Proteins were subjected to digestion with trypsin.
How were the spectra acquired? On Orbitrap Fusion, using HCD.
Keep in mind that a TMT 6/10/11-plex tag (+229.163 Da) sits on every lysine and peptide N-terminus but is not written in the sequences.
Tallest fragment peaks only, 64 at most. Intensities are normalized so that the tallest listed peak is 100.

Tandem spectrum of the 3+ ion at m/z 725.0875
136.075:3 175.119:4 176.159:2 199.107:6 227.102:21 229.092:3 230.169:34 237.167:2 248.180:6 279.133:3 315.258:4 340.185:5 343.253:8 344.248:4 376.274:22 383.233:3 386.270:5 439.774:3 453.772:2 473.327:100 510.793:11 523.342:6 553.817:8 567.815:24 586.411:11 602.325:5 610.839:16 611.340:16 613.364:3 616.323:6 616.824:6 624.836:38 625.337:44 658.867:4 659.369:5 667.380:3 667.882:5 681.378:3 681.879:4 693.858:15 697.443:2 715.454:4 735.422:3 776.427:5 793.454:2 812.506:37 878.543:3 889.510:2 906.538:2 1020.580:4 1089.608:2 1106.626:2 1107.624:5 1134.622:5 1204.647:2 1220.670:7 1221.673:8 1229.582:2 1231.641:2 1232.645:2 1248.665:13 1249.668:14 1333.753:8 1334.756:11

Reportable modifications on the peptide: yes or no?
Nope.

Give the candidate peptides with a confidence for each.
RPFYINNNIPEIPK
Reliability: 99%

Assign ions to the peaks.
immonium Y 136.08; int(PE-CO) 199.11; int(PE) 227.10; int(NN) 229.09; intact tag 230.17; y2^2 237.17; int(IPE) 340.19; y1 376.27; b1 386.27; b5^2 453.77; y2 473.33; b6^2 510.79; b7^2 567.82; y3 586.41; b3-NH3 613.36; b8-NH3^2 616.32; b8-NH3^2 iso1 616.82; b8^2 624.84; b8^2 iso1 625.34; b9^2 681.38; b9^2 iso1 681.88; y4-H2O 697.44; y4 715.45; b4-NH3 776.43; b4 793.45; y5 812.51; a5 878.54; b5-NH3 889.51; b5 906.54; b6 1020.58; a7 1106.63; b7 1134.62; a8 1220.67; a8 iso1 1221.67; b8-NH3 1231.64; b8-NH3 iso1 1232.65; b8 1248.67; b8 iso1 1249.67